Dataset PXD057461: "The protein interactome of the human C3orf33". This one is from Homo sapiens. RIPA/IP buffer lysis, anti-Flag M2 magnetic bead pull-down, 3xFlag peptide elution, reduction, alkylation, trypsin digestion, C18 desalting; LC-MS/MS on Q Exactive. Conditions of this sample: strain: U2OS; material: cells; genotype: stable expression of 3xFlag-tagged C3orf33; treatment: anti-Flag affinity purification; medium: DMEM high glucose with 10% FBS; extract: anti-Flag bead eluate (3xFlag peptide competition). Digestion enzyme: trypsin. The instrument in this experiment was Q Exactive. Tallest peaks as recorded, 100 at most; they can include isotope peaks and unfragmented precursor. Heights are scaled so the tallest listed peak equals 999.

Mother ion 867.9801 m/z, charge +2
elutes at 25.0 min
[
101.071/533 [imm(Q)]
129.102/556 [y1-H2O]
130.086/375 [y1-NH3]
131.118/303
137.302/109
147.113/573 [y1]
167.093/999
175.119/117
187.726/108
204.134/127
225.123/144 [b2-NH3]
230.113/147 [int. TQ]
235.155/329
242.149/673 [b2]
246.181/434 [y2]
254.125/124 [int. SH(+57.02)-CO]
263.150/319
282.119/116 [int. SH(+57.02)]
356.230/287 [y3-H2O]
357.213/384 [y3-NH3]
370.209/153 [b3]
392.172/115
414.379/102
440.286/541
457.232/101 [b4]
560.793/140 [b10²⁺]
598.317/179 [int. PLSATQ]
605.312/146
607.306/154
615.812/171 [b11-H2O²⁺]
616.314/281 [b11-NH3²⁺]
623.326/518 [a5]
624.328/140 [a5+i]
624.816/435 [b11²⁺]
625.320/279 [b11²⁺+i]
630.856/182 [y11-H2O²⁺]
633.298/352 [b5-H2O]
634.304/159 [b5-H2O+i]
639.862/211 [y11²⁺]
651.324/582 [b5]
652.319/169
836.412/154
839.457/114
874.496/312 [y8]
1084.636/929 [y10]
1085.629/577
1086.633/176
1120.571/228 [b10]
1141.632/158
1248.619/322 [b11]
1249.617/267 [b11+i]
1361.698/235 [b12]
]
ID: LQQSH(+57.02)PLSATQIQVK - 0.90
Elemental formula: C75H127N23O24 | Matched intensity: 69% | Cleavages seen: 10 of 14 | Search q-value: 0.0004 | Taxon: Homo sapiens | Residues the ladder does not order: L1-Q2, P6-L7, S8-T10